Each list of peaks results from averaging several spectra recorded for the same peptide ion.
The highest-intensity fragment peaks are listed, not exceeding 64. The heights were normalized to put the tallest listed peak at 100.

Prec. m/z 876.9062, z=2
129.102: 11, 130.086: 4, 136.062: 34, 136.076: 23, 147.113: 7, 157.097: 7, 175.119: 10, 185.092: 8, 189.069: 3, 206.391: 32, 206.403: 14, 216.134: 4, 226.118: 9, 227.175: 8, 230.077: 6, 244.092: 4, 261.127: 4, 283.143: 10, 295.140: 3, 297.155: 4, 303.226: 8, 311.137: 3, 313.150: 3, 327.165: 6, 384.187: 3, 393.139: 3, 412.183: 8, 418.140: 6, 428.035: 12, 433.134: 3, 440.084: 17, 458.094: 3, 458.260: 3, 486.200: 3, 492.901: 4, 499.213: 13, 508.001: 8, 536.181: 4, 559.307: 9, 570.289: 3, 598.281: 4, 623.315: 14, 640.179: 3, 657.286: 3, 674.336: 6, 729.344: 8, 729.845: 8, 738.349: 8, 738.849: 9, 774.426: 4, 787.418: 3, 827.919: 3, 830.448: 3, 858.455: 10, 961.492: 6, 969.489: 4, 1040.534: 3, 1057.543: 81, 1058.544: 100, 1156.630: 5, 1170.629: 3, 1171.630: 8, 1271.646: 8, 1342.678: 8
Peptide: SPQADVAQALDTLES[+79.9663]K (85%); SPQADVAQALDT[+79.9663]LESK (15%)
The peaks do not settle the modification site.
Bond coverage: 7 of 15
Source protein: Nicotinate phosphoribosyltransferase (pncB, P18133)
Protein positions: 138-153
Taxon: Escherichia coli
Explained peaks for the leading candidate:
129.102  y1-18
130.086  y1-17
147.113  y1
157.097  a2
185.092  b2
216.134  y2-98
295.140  b3-18
297.155  PQA internal
313.150  b3
384.187  b4
412.183  PQAD internal
458.260  y4-98
499.213  b5
559.307  y5-98
570.289  a6
598.281  b6
657.286  y5
674.336  y6-98
787.418  y7-98
827.919  prec-98^2
858.455  y8-98
1057.543  y10-98
1058.544  y10-98 iso1
1271.646  y12-98
1342.678  y13-98

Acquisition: Taxon: Escherichia coli. Ions fragmented via HCD.